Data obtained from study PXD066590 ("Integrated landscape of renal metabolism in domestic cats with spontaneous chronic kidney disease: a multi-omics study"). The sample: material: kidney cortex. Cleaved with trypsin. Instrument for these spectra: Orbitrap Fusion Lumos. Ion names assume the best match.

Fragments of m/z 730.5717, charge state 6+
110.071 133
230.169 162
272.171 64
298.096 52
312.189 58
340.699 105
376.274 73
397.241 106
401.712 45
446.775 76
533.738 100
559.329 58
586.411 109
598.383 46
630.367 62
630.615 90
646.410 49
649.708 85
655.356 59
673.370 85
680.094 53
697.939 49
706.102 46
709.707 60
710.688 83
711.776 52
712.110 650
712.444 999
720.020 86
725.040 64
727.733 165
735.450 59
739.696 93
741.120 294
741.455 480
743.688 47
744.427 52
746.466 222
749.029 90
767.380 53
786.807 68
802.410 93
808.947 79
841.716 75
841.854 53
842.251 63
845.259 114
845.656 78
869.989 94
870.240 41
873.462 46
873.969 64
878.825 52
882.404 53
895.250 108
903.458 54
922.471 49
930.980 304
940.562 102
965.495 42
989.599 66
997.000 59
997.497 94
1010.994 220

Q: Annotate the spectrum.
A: 110.071 [Imm-H], 230.169 [intact tag], 298.096 [internal-C[Carbamidomethyl]H], 376.274 [y1], 559.329 [b3], 586.411 [y3], 655.356 [b4-H2O], 673.370 [b4], 697.939 [y8++], 712.110 [y13+++], 712.444 [y13+++ isotope], 720.020 [b14+++], 727.733 [precursor-NH3^6], 741.120 [y14+++], 741.455 [y14+++ isotope], 744.427 [b9++], 746.466 [y9++], 749.029 [b15+++], 786.807 [y15+++], 802.410 [b5], 808.947 [b10++], 873.462 [b11++], 873.969 [b11++ isotope], 903.458 [b6], 922.471 [b12-NH3++], 930.980 [b12++], 940.562 [y6], 1010.994 [b13++]

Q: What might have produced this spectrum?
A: [TMT6plex]-SLENETLNK[TMT6plex]EEDC[Carbamidomethyl]HSPTSK[TMT6plex]PPK[TMT6plex]PEQPLK[TMT6plex], very high, 99%

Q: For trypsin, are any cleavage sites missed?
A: 1 found, after K9.